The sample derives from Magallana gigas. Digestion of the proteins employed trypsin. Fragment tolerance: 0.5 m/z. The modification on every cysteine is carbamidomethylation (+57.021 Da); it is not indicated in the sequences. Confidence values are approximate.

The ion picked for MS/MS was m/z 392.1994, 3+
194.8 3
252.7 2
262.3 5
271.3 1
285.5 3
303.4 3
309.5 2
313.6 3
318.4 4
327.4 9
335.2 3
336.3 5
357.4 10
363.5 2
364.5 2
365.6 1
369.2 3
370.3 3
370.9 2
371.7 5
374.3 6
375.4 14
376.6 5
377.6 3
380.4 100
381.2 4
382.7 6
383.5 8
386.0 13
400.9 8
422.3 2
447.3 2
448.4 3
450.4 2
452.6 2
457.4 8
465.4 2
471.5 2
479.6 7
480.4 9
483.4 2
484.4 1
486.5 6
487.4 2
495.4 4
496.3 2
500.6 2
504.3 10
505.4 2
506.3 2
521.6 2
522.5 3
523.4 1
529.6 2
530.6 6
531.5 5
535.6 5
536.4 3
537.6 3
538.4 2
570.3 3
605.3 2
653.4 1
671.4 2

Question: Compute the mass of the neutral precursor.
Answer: That works out to 1173.576 Da: (m/z − 1.00728) × 3.

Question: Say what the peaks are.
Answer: 262.3 -> y_2, 375.4 -> y_3, 504.3 -> y_4, 570.3 -> b_5, 357.4 -> y_3-H2O, 327.4 -> b_6-H2O^2, 376.6 -> y_3 isotope, 505.4 -> y_4 isotope

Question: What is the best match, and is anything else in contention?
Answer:
- NRPDSTELSR, confident

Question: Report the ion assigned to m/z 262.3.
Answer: Ion y_2 is the peak at m/z 262.3: the last 2 residues (SR), charge 1+.